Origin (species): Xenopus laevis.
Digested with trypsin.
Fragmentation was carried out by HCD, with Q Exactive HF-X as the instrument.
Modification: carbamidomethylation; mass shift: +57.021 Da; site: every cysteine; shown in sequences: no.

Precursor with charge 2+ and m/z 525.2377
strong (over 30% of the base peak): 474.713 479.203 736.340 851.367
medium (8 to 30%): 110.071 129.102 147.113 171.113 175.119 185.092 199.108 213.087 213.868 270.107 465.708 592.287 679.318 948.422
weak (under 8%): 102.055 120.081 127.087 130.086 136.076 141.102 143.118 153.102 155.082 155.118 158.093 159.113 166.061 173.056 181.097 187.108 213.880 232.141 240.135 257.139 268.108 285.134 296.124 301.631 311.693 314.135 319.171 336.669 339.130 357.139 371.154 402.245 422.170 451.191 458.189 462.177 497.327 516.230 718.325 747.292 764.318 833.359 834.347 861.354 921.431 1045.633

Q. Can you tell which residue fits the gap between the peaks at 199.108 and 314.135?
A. Difference 115.027, in line with aspartate (D) (residue mass 115.027).

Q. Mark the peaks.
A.
175.119 → y1
232.141 → y2
319.171 → y3
479.203 → y4
592.287 → y5
679.318 → y6
736.340 → y7
851.367 → y8
948.422 → y9
474.713 → y9^2
199.108 → b2
314.135 → b3
371.154 → b4
458.189 → b5
158.093 → y1-NH3
462.177 → y4-NH3
718.325 → y7-H2O
833.359 → y8-H2O
834.347 → y8-NH3
465.708 → y9-H2O^2
181.097 → b2-H2O
296.124 → b3-H2O
171.113 → a2
516.230 → prec-H2O^2
173.056 → int DG
185.092 → int PD-CO
213.087 → int PD
270.107 → int PDG
357.139 → int PDGS

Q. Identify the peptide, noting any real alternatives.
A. TPDGSICSGR 99%

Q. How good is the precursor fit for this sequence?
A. The calculated m/z comes out at 525.2377, for an error of +0.1 ppm.